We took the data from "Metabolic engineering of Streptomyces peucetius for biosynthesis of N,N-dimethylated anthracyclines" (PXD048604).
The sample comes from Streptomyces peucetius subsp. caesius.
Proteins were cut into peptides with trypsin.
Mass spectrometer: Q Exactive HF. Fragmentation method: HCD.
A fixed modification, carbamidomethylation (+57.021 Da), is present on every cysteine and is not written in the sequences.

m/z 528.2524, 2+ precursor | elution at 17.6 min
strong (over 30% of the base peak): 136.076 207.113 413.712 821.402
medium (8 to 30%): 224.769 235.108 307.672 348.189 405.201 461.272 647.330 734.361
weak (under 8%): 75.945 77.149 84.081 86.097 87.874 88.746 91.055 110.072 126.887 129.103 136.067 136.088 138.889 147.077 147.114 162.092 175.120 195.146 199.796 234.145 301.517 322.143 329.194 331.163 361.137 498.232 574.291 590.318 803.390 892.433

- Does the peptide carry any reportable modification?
  No, none.

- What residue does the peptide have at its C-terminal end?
  Lysine [K].

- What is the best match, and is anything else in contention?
  YASSGEINSK
Confidence: 0.90

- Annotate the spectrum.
  y1 at 147.114; y2 at 234.145; y3 at 348.189; y4 at 461.272; y5 at 590.318; y6 at 647.330; y7 at 734.361; y8 at 821.402; y9 at 892.433; b2 at 235.108; b3 at 322.143; y1-H2O at 129.103; y3-NH3 at 331.163; y8-H2O at 803.390; a2 at 207.113; internal-SSGE at 361.137; imm. K-NH3 at 84.081; imm. L/I at 86.097; imm. Y at 136.076

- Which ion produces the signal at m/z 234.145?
  mz=234.145; ion=y2; description=the last 2 residues (SK), charge 1+